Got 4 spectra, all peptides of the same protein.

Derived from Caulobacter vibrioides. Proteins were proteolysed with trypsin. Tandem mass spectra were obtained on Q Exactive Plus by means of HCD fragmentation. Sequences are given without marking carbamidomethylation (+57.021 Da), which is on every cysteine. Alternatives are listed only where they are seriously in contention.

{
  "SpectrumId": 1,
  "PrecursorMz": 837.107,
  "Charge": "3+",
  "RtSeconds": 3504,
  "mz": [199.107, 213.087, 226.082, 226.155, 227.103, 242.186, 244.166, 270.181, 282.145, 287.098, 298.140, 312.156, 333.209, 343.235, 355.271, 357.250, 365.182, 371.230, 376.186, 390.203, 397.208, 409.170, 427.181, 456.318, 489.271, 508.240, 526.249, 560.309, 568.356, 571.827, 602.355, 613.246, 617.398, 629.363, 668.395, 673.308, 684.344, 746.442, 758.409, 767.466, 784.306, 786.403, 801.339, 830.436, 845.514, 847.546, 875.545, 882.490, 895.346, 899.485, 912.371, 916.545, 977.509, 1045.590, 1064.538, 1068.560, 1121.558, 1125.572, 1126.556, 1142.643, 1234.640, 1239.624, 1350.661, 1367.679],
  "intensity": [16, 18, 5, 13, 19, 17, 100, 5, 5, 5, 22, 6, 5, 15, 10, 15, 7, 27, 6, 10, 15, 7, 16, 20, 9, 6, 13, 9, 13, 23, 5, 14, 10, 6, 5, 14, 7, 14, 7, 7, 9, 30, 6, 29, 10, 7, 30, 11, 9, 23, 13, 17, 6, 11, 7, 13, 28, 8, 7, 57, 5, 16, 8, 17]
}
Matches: {"IKITPDVDADGNQPEAVEFLIPK": "99%"}
Ion assignments: 244.166 = y2, 1142.643 = y10, 571.827 = y10++, 298.140 = internal PEA, 456.318 = b4, 227.103 = internal PE, 213.087 = internal PD, 242.186 = b2, 1367.679 = b13, 916.545 = y8, 1239.624 = b12, 199.107 = internal TP, 427.181 = internal PDVD, 357.250 = y3, 343.235 = internal KIT, 397.208 = internal PEAV, 746.442 = y6, 613.246 = internal PDVDAD, 526.249 = internal PEAVE, 226.155 = y2-H2O, 1068.560 = b10, 1045.590 = y9, 882.490 = b8, 845.514 = y7, 355.271 = b3, 617.398 = y5, 390.203 = internal EFL, 489.271 = internal VEFL, 1125.572 = b11, 1350.661 = b13-NH3, 684.344 = b13++, 767.466 = b7, 312.156 = internal PDV, 376.186 = internal VEF, 287.098 = internal DGN, 668.395 = b6

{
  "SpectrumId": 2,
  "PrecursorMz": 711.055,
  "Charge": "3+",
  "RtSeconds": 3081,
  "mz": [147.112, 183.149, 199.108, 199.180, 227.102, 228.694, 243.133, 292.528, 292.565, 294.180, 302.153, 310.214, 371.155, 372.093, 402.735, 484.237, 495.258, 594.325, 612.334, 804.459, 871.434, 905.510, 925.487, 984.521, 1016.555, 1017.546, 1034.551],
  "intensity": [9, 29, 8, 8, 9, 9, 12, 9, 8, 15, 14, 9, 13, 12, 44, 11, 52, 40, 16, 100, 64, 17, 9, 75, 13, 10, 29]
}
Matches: {"GLMAKPSGEIIETPIVSNFK": "99%"}
Ion assignments: 804.459 = y7, 984.521 = b10, 871.434 = b9, 495.258 = y4, 402.735 = y7++, 594.325 = y5, 1034.551 = y9, 905.510 = y8, 294.180 = y2, 302.153 = b3, 371.155 = internal PSGE, 243.133 = internal EI, 484.237 = internal PSGEI, 310.214 = internal PIV, 147.112 = y1, 199.108 = internal TP

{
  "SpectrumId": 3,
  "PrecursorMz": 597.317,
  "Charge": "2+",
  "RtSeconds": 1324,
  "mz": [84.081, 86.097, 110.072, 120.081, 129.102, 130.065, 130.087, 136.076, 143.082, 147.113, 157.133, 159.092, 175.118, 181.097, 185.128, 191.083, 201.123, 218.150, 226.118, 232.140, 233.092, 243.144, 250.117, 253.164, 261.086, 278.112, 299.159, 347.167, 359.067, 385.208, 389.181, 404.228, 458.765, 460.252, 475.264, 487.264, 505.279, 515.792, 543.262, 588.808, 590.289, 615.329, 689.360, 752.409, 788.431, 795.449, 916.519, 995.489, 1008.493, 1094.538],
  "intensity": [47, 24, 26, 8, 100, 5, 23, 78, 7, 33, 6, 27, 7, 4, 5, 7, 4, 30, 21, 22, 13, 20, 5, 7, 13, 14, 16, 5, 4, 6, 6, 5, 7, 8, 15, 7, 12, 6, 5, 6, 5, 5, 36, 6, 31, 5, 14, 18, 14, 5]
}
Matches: {"YNKVVDAWAK": "99%"}
Ion assignments: 129.102 = y1-H2O, 136.076 = Imm-Y, 84.081 = Imm-K-NH3, 689.360 = y6, 147.113 = y1, 788.431 = y7, 218.150 = y2, 159.092 = Imm-W, 130.087 = y1-NH3, 243.144 = internal NK, 475.264 = y4, 278.112 = b2, 916.519 = y8, 261.086 = b2-NH3, 505.279 = b4, 458.765 = y8++, 487.264 = b4-H2O, 385.208 = internal VVDA, 588.808 = p-NH3++, 389.181 = b3-NH3, 515.792 = y9++, 590.289 = y5, 250.117 = a2, 404.228 = y3, 201.123 = y2-NH3

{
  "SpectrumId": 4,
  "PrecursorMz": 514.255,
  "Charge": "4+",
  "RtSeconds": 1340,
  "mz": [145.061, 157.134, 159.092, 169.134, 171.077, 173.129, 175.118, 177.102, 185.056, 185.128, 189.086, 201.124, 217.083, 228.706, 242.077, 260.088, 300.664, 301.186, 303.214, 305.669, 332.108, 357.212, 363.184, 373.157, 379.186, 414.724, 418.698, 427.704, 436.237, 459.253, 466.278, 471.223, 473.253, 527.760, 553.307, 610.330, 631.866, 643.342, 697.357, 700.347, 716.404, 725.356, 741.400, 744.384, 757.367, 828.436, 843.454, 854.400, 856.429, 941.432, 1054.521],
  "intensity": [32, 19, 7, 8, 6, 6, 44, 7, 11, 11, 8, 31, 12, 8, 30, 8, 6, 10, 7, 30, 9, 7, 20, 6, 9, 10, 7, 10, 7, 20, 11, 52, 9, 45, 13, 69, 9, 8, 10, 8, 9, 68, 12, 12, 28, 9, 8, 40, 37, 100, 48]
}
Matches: {"GSDLRPAM(+15.99)GVLSEDGSYKR": "99%"}
Ion assignments: 941.432 = y8, 610.330 = y5, 725.356 = y6, 471.223 = y8++, 1054.521 = y9, 527.760 = y9++, 175.118 = y1, 854.400 = y7, 145.061 = b2, 201.124 = internal LS, 305.669 = y5++, 242.077 = b3-H2O, 363.184 = y6++, 553.307 = y4, 217.083 = internal SE, 466.278 = y3, 427.704 = y7++, 697.357 = b7, 332.108 = internal SED, 260.088 = b3, 189.086 = internal SE-CO, 303.214 = y2, 357.212 = internal GVLS, 418.698 = y7-H2O++, 173.129 = internal LS-CO, 373.157 = internal PAM(+15.99)G

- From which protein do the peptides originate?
  DNA-directed RNA polymerase subunit beta' (rpoC, Q9AAU1).

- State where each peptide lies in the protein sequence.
  YNKVVDAWAK (679-688), GLMAKPSGEIIETPIVSNFK (741-760), GSDLRPAMGVLSEDGSYKR (1063-1081), IKITPDVDADGNQPEAVEFLIPK (1166-1188).

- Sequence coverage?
  The sequence coverage is 72 of 1396 residues, equal to 5%.